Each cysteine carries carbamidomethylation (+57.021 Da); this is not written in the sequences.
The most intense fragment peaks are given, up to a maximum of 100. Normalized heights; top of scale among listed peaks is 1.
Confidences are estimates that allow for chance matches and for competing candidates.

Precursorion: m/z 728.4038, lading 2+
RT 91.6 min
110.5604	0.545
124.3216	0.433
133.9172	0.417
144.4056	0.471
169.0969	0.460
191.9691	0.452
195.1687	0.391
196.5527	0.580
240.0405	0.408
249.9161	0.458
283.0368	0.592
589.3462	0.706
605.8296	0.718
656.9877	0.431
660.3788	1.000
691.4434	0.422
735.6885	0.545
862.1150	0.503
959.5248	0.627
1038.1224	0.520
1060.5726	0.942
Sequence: LNPATGELAFAPVR
Conf.: high
Close rivals: none found
Elemental formula: C66H106N18O19; Mass error: +3.4 ppm; Matched intensity: 34%; Backbone bonds with an ion: 4 of 13; Precursor neutral mass: 1454.793 Da; Order not fixed by the main ion series: L1-A4, G6-L8, F10-R14
Peak annotations: {"660.3788": "y6", "1060.5726": "y10", "605.8296": "y12-H2O^2+", "589.3462": "y5", "959.5248": "y9"}

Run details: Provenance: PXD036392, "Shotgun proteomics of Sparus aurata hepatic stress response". The sample under study is from Sparus aurata. Liver proteins extracted in urea/thiourea/CHAPS, cleaned up, SP3 digestion with Trypsin/LysC; 500 ng peptides on nanoLC (50 cm C18 EASY-Spray) coupled to Q Exactive, positive-mode DDA top-10 HCD, label-free. Proteins were proteolysed with trypsin. Spectra were acquired on Q Exactive.